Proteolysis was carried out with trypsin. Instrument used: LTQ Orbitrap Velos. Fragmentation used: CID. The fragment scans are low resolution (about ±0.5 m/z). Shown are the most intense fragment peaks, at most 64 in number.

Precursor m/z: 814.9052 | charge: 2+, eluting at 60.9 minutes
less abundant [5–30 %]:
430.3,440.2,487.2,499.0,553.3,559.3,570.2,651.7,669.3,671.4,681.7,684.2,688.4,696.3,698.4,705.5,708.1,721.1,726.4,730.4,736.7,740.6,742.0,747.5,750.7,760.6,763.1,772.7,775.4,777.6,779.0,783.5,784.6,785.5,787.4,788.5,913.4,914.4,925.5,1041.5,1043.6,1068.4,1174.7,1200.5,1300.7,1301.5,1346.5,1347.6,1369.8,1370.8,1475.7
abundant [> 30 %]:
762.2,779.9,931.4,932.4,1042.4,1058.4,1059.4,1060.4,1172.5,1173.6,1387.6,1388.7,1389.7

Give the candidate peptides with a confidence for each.
LQSQLQENEEFQK(+8.01) (high, 99%)

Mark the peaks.
y3 430.3 | y4 559.3 | y5 688.4 | y7 931.4 | y8 1059.4 | y9 1172.5 | y10 1300.7 | y11 1387.6 | b5 570.2 | b6 698.4 | b11 1346.5 | y8-H2O 1041.5 | b4-NH3 440.2 | b5-NH3 553.3 | a8 or y7-H2O 913.4 | y7 isotope 932.4 | y9 isotope 1173.6 | b11 isotope 1347.6 | y11 isotope 1388.7

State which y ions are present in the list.
y3, y4, y5, y7, y8, y9, y10 and y11.